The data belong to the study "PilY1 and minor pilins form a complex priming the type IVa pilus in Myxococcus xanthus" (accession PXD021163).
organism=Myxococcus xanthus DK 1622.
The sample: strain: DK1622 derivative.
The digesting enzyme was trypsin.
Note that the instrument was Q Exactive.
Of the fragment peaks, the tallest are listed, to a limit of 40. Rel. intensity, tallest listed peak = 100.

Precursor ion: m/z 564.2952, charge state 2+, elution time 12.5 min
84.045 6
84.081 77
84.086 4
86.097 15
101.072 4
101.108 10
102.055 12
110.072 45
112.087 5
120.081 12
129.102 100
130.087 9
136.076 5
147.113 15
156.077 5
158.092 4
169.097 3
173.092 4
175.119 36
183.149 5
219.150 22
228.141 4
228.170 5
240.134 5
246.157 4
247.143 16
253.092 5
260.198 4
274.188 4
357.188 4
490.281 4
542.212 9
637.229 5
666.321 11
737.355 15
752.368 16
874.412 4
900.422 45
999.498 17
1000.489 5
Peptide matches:
1. KVYAAYQER 0.99
Modifications: none | Explained intensity: 43% | Cleavages seen: 5 of 8 | Taxon: Myxococcus xanthus | Precursor neutral mass: 1126.576 Da | Stretches of unproven order: A5-E8
Labelled peaks: 84.045: imm(E-H2O) | 84.081: imm(K-NH3) | 101.072: imm(Q) | 101.108: a1 | 102.055: imm(E) | 112.087: imm(R-NH3) | 136.076: imm(Y) | 158.092: y1-NH3 | 175.119: y1 | 228.170: b2 | 666.321: y5 | 737.355: y6 | 900.422: y7 | 999.498: y8